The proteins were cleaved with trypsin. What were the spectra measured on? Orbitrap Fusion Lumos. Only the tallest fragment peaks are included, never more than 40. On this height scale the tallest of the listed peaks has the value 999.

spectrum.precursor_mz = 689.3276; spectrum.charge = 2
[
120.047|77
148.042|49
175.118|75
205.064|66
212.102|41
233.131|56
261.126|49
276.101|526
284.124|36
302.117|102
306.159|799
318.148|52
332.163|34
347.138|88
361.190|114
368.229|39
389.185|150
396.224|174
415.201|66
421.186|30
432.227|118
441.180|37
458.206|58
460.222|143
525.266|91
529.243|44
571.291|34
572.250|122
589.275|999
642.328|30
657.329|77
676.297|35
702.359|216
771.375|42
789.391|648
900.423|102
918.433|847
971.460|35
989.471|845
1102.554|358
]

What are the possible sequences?
AGM[+15.9949]LAESIPADMR
Match confidence: 0.99
Lower-ranked matches: none

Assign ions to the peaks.
918.433 (y8) | 989.471 (y9) | 306.159 (y2) | 276.101 (b3) | 1102.554 (y10) | 702.359 (y6) | 396.224 (b5-CH4SO) | 389.185 (b4) | 460.222 (b5) | 572.250 (y5-NH3) | 432.227 (a5) | 361.190 (a4) | 900.423 (y8-H2O) | 525.266 (b6-CH4SO) | 657.329 (prec-CH4SO 2+) | 175.118 (y1) | 205.064 (int(GM[+15.9949])) | 233.131 (int(M[+15.9949]L-CO)) | 318.148 (int(GM[+15.9949]L)) | 261.126 (int(M[+15.9949]L)) | 771.375 (b8-H2O) | 212.102 (b3-CH4SO) | 284.124 (int(PAD)) | 676.297 (b7) | 971.460 (y9-H2O) | 332.163 (int(M[+15.9949]LA)) | 421.186 (y3)

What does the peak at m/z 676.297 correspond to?
That's b7 at m/z 676.297, in other words the first 7 residues (AGMLAES), charge 1+.